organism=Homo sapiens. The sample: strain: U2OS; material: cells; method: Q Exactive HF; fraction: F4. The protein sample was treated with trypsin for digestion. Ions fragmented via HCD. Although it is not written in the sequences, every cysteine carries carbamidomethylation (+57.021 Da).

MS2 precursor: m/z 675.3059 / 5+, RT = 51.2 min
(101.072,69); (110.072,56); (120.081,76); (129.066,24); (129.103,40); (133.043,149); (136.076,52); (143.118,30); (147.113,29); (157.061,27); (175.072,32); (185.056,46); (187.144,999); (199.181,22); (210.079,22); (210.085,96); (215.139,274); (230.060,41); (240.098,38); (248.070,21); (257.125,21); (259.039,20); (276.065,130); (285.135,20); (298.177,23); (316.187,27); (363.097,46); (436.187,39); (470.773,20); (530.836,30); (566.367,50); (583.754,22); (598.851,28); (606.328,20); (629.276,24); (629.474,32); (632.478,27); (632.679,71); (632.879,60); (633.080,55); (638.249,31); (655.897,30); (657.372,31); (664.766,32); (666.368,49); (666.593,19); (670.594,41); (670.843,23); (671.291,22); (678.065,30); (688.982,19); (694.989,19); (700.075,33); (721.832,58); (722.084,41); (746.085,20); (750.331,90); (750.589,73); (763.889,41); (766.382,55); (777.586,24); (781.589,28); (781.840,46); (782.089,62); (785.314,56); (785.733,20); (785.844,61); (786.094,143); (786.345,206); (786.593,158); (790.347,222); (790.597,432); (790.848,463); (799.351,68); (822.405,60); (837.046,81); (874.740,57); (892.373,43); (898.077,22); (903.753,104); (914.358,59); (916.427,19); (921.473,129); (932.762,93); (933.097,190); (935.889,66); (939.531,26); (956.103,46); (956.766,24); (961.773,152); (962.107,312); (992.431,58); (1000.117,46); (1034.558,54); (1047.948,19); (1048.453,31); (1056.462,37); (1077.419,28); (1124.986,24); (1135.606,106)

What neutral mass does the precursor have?
3371.493 Da, found by subtracting 1.00728 from the m/z and multiplying the difference by 5.

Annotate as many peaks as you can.
y1 +K 147.113
y3 +CE 436.187
y5 +SD 638.249
y6 +F 785.314
y7 +E 914.358
y8 +Y 1077.419
y10^2 +NH 664.766
y14^2 892.373
y15^2 +S 935.889
y16^2 +I 992.431
y17^2 +Q 1056.462
y18^2 +H 1124.986
y18^3 750.331
y19^3 +F 799.351
y20^3 +L 837.046
y21^3 +L 874.740
y22^3 +S 903.753
y23^3 +S 932.762
y24^3 +S 961.773
y25^3 +D 1000.117
y26^5 +C 632.478
b2 +TL 215.139
y1-18 129.103
y3-17^2 210.085
y17-17^2 1047.948
a2 187.144
ISP internal 298.177
CDS internal 363.097
imm(Q) 101.072
imm(H) 110.072
imm(F) 120.081
imm(C(cam)) 133.043
imm(Y) 136.076
y26^5 iso1 632.679
y26^5 iso2 632.879
y26^5 iso3 633.080
y23^3 iso1 933.097
y24^3 iso1 962.107
y17-17^2 iso1 1048.453

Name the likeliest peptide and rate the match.
TLCDSSSLLFHQISPSRDNHYEFSDCEK, confident